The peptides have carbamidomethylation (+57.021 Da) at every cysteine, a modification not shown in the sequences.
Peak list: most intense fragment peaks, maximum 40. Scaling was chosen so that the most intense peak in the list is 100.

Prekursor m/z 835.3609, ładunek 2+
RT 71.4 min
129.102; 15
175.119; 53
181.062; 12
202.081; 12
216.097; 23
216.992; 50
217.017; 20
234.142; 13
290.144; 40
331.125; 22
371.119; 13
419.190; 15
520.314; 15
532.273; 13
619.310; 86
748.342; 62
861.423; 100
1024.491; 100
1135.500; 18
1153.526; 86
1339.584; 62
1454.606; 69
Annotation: y1 = 175.119; y2 = 290.144; y3 = 419.190; y4 = 532.273; y5 = 619.310; y6 = 748.342; y7 = 861.423; y8 = 1024.491; y9 = 1153.526; y11 = 1339.584; y12 = 1454.606; b2 = 216.097; b3 = 331.125; b4-NH3 = 371.119
Possible peptides:
1. TNDGEEYLESIEDR (0.99)
Modifications: none | Monoisotopic mass: 1668.7115 Da | Precursor error: -2.5 ppm | Protein match: Ribonucleoside-diphosphate reductase (nrdE, A0AAX1K5T3) | Species: Streptococcus mutans | Observed mass: 1668.707 Da | Residues whose order the peaks leave open: T1-N2, G4-E5

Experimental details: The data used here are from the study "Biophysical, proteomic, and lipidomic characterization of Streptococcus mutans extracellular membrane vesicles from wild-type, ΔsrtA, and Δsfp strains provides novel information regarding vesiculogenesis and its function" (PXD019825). Sample species: Streptococcus mutans serotype C. Recorded for this sample: material: cytoplasmic membrane; medium: Terleckyj defined medium; genotype: sfp deletion. Digestion was done with trypsin. These spectra were measured on Q Exactive HF.